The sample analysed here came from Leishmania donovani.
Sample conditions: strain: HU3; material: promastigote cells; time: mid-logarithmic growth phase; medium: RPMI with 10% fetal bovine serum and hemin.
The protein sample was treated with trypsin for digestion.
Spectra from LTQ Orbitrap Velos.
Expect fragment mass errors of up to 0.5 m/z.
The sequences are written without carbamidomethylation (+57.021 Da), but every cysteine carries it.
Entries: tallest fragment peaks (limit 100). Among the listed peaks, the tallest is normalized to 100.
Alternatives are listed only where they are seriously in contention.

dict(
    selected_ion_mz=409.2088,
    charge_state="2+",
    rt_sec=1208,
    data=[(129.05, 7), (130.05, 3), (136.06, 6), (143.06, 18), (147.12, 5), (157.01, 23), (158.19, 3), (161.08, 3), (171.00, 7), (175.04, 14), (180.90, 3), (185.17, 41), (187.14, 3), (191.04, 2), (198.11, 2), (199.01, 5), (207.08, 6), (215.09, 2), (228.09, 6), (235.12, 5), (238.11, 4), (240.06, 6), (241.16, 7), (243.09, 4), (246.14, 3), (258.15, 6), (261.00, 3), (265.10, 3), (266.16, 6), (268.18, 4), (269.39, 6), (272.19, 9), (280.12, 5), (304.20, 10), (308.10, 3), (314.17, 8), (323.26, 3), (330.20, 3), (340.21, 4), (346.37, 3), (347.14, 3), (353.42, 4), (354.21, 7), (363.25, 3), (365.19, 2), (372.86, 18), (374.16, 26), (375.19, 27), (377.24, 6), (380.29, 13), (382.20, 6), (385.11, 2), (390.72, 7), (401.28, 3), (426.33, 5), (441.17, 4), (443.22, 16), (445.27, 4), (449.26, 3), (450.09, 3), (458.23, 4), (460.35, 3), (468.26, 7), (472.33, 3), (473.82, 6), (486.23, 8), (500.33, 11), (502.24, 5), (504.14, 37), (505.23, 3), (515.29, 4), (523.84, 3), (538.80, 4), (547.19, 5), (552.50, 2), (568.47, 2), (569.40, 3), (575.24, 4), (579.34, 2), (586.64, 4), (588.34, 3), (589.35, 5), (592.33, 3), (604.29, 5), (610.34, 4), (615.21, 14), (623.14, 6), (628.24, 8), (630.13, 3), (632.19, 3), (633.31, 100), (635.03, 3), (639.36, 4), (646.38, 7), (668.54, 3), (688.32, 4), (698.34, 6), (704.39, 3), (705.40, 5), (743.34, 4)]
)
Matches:
- LAEEAER (secure)
PTMs: none
Mass error: +6.5 ppm
Bonds covered: 6 of 6
Measured neutral mass: 816.403 Da
Residues whose order the peaks leave open: none
Fragment ions: 175.04: y1 +R; 304.20: y2 +E; 375.19: y3 +A; 504.14: y4 +E; 633.31: y5 +E; 704.39: y6 +A; 185.17: b2 +LA; 314.17: b3 +E; 443.22: b4 +E; 157.01: a2 or y1-H2O; 615.21: y5-H2O or a6; 505.23: y4 iso1